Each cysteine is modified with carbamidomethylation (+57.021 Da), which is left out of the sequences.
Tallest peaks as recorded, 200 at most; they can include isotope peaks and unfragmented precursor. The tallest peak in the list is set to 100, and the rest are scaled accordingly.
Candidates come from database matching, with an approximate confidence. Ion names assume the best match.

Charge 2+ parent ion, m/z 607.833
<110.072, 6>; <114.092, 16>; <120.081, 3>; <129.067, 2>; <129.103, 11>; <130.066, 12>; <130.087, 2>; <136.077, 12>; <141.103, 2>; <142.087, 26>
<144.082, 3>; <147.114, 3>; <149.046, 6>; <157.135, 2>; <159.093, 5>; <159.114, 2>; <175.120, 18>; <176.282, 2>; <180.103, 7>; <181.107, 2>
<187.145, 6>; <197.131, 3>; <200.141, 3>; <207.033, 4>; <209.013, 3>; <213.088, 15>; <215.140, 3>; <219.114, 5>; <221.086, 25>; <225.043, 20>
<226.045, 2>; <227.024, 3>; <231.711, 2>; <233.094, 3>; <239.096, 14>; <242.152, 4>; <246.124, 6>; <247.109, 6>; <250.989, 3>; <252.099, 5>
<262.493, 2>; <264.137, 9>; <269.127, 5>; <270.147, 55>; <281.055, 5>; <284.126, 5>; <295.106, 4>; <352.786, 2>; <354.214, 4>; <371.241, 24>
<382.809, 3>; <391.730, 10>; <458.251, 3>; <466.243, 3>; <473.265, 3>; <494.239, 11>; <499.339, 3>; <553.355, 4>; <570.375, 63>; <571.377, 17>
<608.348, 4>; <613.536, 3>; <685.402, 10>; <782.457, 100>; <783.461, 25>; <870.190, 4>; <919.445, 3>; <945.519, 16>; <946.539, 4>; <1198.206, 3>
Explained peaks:
175.120,y1
371.241,y3
499.339,y4
570.375,y5
685.402,y6
782.457,y7
391.730,y7²⁺
945.519,y8
473.265,y8²⁺
142.087,b1
270.147,b2
354.214,y3-NH3
553.355,y5-NH3
114.092,a1
242.152,a2
197.131,internal-PV
200.141,internal-AK
213.088,internal-PD
284.126,internal-PDA
608.348,internal-PDAKPV
136.077,imm(Y)
571.377,y5 M+1
783.461,y7 M+1
Top hit: [Acetyl]-VQYPDAKPVR
Confidence: 0.99
Runners-up: none
Mods: acetylation on the N-terminus
Elemental formula: C55H87N15O16
Monoisotopic mass: 1213.6455 Da
Matched intensity: 64%
Cleavages seen: 8 of 9
Source protein: E3 ubiquitin-protein ligase ARIH1 (ARIH1, Q9Y4X5)
Position in protein: 287-296
Residues the ladder does not order: P8-V9

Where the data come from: The material is from Homo sapiens. Digestion enzyme: trypsin. Precursor fragmentation: HCD.